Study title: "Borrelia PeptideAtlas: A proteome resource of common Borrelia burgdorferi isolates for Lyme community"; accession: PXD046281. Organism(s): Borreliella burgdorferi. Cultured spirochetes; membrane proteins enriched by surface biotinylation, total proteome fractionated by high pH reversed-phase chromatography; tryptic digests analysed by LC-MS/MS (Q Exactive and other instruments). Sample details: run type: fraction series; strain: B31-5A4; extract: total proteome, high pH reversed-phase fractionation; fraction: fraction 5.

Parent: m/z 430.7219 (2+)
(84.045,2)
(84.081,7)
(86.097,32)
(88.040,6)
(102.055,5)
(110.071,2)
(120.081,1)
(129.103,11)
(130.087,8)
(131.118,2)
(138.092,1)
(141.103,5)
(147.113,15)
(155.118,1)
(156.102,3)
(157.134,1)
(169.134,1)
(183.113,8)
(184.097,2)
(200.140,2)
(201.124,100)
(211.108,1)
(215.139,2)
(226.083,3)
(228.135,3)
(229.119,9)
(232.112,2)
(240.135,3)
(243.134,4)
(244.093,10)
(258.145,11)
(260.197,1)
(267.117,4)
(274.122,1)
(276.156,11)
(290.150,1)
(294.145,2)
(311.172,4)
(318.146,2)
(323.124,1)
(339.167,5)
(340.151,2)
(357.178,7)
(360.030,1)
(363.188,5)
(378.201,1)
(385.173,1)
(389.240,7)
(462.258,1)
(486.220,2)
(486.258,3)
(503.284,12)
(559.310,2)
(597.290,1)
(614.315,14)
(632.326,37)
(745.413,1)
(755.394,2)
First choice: N(deam)IENIEK
Match confidence: very high
Formula: C36H61N9O15; Explained intensity: 84%; Bonds covered: 6 of 6; Measured neutral mass: 859.429 Da
Peak assignments:
147.11,y(1)
276.16,y(2)
389.24,y(3)
503.28,y(4)
632.33,y(5)
745.41,y(6)
229.12,b(2)
129.10,y(1)-H2O
130.09,y(1)-NH3
258.15,y(2)-H2O
486.26,y(4)-NH3
614.32,y(5)-H2O
211.11,b(2)-H2O
340.15,b(3)-H2O
88.04,a(1)
201.12,a(2)
200.14,NI-CO internal
215.14,IE-CO internal
226.08,EN-H2O internal
228.14,NI internal
243.13,IE internal
244.09,EN internal
339.17,IEN-H2O internal
357.18,IEN internal
486.22,ENIE internal
84.05,immonium E-H2O
84.08,immonium K-NH3
86.10,immonium L/I
102.06,immonium E